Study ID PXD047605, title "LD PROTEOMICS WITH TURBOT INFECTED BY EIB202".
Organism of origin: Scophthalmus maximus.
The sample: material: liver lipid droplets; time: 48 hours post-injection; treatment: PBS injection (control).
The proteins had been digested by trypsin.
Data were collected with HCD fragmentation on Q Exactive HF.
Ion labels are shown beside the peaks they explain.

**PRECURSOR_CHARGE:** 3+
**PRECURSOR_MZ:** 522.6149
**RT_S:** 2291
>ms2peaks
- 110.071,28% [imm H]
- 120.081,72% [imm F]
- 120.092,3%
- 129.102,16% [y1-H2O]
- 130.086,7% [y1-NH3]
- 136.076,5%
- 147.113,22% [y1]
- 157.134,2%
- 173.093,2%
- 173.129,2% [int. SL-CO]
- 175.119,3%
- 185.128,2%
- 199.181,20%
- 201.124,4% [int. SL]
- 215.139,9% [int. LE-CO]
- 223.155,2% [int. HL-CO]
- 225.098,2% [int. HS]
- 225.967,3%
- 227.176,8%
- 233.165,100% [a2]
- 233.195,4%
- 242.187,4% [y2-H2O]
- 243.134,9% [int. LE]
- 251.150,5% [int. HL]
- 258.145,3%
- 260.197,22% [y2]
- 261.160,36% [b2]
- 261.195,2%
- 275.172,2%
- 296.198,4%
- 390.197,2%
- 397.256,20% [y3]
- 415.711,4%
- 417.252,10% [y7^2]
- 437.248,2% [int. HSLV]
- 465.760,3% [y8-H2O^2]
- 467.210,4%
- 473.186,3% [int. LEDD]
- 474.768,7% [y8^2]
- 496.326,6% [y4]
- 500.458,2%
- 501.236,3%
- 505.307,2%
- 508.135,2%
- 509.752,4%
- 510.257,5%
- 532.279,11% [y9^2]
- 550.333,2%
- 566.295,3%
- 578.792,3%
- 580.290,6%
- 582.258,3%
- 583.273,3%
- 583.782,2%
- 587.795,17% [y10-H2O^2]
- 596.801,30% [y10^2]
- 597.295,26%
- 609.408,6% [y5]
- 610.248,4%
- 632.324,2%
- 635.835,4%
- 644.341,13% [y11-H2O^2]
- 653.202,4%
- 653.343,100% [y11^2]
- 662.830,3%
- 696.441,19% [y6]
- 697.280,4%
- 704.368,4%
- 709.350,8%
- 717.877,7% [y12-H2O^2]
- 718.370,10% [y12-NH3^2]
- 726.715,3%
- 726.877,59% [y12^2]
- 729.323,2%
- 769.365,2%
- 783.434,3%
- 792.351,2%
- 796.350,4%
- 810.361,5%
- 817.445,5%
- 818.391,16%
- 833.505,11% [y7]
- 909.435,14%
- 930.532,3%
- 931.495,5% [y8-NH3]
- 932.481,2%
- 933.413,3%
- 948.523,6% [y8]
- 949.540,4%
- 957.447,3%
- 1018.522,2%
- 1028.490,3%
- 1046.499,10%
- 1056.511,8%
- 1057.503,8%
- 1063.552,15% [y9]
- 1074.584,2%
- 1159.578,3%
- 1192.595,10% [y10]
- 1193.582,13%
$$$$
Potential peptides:
- IFLEDDHSLVHLK: 0.99
Theoretical neutral mass: 1564.8249 Da
Precursor mass error: -1.3 ppm
Bond coverage: 12 of 12
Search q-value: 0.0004
Measured neutral mass: 1564.823 Da